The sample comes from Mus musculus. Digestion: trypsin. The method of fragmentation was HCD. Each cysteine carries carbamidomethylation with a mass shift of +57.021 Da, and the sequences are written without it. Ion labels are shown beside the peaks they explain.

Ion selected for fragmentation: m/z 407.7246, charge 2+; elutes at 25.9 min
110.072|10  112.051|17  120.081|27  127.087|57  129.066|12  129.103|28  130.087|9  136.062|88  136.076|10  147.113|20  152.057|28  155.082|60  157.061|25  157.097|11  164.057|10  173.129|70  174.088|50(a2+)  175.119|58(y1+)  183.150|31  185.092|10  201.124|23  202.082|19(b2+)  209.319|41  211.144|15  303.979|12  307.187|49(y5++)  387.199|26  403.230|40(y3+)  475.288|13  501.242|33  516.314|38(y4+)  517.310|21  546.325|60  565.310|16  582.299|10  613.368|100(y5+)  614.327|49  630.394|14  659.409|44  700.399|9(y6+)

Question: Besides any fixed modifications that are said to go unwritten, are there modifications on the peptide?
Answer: No, there is none to report.

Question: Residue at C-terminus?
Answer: It is arginine (R).

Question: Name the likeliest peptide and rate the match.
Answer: NSPLLDR 99%

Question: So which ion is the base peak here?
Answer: Ion: y5+. m/z: 613.368. Corresponds to the last 5 residues (PLLDR), charge 1+.

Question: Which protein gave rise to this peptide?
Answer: Serine/threonine-protein kinase MARK2 (Mark2, Q05512), residues 482 to 488.

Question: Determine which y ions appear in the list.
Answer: y1, y3, y4, y5 and y6.